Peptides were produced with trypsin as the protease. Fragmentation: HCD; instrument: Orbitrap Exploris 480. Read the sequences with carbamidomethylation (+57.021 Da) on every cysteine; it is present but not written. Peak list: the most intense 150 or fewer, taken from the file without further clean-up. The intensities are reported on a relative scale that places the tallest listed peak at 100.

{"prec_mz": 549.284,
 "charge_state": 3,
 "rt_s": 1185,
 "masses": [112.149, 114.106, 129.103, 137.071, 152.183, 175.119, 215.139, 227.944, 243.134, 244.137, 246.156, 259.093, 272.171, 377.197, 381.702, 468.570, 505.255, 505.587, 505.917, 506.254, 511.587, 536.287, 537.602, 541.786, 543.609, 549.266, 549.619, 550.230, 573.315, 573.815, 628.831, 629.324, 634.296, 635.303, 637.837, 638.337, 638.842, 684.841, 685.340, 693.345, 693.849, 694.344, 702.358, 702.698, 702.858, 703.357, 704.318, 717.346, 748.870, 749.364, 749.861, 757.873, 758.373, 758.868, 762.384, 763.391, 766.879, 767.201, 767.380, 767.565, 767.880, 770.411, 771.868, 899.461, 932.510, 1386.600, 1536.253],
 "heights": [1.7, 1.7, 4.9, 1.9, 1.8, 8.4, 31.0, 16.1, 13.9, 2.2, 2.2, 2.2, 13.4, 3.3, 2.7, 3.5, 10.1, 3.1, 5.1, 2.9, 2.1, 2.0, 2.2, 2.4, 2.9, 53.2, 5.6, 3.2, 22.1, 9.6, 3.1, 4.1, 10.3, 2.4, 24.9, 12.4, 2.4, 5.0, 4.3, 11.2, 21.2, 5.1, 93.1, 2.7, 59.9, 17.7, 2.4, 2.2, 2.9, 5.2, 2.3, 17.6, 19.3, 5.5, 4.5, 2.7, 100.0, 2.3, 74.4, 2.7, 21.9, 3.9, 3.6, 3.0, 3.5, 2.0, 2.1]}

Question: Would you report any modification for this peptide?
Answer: None.

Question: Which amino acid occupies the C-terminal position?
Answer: Arginine, written R.

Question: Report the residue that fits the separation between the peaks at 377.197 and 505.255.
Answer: Gap of 128.058 observed, consistent with residue mass 128.059 for glutamine (Q).

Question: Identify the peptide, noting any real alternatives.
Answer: LEEEGRGLKEQMAR, high

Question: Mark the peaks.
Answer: y13++ (766.879), y12++ (702.358), y13++ isotope (767.380), y12++ isotope (702.858), a2 (215.139), y11++ (637.837), y10++ (573.315), y13++ 2nd isotope (767.880), y12-NH3++ (693.849), y13-NH3++ (758.373), y12++ 2nd isotope (703.357), y13-H2O++ (757.873), b2 (243.134), y11++ isotope (638.337), y12-H2O++ (693.345), y5 (634.296), y4 (505.255), y10++ isotope (573.815), y1 (175.119), y13-NH3++ isotope (758.868), y12-NH3++ isotope (694.344), y11-NH3++ (629.324), y8 (932.510), y3 (377.197), y11-H2O++ (628.831), y4 isotope (506.254), precursor-NH3+++ (543.609), y6++ (381.702), y5 isotope (635.303), y11++ 2nd isotope (638.842), b2 isotope (244.137), EE internal (259.093), y2 (246.156), y13+++ (511.587), y9-NH3++ (536.287)